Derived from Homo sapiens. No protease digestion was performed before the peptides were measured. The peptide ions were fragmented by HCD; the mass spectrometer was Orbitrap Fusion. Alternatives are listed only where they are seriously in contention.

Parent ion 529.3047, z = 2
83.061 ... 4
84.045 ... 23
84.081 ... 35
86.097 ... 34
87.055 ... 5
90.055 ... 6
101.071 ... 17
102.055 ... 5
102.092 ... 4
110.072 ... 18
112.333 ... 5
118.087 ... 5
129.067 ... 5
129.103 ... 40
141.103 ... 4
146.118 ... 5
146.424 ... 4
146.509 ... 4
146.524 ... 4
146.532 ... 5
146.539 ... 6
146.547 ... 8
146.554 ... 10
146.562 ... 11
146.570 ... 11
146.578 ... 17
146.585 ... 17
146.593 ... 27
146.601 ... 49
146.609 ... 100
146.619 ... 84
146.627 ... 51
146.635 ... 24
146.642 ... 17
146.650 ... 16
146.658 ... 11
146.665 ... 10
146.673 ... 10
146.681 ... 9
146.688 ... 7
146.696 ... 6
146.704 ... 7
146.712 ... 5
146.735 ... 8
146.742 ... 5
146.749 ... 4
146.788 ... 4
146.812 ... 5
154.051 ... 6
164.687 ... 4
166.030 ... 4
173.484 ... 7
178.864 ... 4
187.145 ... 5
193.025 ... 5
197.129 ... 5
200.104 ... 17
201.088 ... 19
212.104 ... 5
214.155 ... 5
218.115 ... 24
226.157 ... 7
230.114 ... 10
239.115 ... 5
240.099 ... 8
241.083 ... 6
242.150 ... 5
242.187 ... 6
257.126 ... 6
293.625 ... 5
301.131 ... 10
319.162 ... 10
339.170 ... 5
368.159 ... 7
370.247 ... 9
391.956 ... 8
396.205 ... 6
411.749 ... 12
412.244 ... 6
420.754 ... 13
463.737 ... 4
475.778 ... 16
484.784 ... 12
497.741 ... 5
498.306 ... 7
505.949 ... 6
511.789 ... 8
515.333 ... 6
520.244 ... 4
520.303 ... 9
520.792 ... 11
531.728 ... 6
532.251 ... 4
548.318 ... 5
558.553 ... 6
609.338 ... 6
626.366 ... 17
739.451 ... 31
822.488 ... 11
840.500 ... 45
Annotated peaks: 90.06 [y1]; 218.12 [y2]; 319.16 [y3]; 242.19 [b2]; 370.25 [b3]; 498.31 [b4]; 626.37 [b5]; 739.45 [b6]; 840.50 [b7]; 420.75 [b7++]; 484.78 [b8++]; 200.10 [y2-H2O]; 201.09 [y2-NH3]; 609.34 [b5-NH3]; 822.49 [b7-H2O]; 411.75 [b7-H2O++]; 412.24 [b7-NH3++]; 475.78 [b8-H2O++]; 520.30 [precursor-H2O++]; 520.79 [precursor-NH3++]; 84.05 [imm Q-NH3]; 84.08 [imm K-NH3]; 86.10 [imm L/I]; 101.07 [imm Q]
ID: KLQQQLTQA, confident, 99%
Elemental formula: C45H80N14O15
Calculated mass: 1056.5928 Da
Explained intensity: 32%
Backbone bonds with an ion: 7 of 8
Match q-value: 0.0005
Source protein: Early endosome antigen 1 (EEA1, Q15075)
Organism: Homo sapiens
Observed mass: 1056.595 Da
Residues whose order the peaks leave open: K1-L2